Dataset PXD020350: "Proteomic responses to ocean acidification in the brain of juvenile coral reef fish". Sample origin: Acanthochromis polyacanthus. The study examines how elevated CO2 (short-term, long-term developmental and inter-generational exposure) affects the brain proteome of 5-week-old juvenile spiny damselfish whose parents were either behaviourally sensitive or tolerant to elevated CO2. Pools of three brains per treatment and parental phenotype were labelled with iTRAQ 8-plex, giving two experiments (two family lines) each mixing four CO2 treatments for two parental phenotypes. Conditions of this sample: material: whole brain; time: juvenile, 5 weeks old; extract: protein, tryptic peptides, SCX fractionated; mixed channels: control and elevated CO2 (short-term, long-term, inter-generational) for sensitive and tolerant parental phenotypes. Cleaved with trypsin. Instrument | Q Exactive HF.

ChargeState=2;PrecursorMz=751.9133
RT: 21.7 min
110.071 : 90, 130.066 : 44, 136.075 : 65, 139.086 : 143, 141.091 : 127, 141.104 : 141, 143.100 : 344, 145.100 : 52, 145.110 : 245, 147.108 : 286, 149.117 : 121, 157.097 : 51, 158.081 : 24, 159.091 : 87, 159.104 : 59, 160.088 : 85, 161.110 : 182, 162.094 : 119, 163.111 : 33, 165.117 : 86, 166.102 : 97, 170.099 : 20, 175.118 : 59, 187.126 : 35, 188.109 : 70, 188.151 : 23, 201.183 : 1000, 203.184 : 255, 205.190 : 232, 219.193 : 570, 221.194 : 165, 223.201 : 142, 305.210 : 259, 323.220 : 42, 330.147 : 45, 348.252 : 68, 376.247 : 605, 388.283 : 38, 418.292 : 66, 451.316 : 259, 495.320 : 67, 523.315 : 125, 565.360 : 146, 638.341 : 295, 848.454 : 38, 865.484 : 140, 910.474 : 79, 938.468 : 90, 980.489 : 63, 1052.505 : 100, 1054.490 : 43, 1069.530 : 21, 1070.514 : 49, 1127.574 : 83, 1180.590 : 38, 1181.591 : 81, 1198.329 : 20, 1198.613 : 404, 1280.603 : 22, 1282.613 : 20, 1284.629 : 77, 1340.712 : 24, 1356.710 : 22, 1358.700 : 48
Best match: [+304.2054]-AFDNWNK[+304.2054]
Confidence: almost certain, 98%
Could also be: -
Molecular formula: C55[13C]14H103N17[15N]2O18 | Mass error: -1.2 ppm | Matched intensity: 29% | Bonds covered: 5 of 6 | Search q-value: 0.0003 | Taxon: Acanthochromis polyacanthus | Order taken from the database: N4-W5
Peak annotations: {"b1": 376.247, "b3": 638.341, "whole tag": 305.210, "y1": 451.316, "y2": 565.360, "y4": 865.484, "b2": 523.315, "b6": 1052.505, "b5": 938.468, "imm(W)": 159.091, "y6": 1127.574, "a5": 910.474, "a1": 348.252, "a2": 495.320, "y4-NH3": 848.454}